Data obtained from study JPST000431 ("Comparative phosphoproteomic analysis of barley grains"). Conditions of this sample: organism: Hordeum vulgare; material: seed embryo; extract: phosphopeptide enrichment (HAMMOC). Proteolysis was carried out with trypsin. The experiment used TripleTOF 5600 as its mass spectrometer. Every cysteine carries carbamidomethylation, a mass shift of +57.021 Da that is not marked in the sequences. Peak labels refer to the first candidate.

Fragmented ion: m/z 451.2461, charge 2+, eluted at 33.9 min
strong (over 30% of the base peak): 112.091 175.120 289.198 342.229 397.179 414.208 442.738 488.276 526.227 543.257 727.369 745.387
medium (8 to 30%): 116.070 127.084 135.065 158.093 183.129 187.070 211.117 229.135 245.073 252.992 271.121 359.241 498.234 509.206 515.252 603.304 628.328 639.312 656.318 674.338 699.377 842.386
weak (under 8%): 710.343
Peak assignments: 175.120 -> y1+, 359.241 -> y3+, 488.276 -> y4+, 603.304 -> y5+, 674.338 -> y6+, 745.387 -> y7+, 414.208 -> b4+, 543.257 -> b5+, 727.369 -> b7+, 158.093 -> y1-NH3+, 211.117 -> b2-NH3+, 397.179 -> b4-NH3+, 526.227 -> b5-NH3+, 639.312 -> b6-NH3+, 710.343 -> b7-NH3+, 515.252 -> a5+, 699.377 -> a7+, 442.738 -> precursor-NH3++, 187.070 -> AD internal
Top candidate: RAADEIAR - 99%
Modified residues: none
Calculated monoisotopic mass: 900.4777 Da
Error: -0.1 ppm
Bond coverage: 6 of 7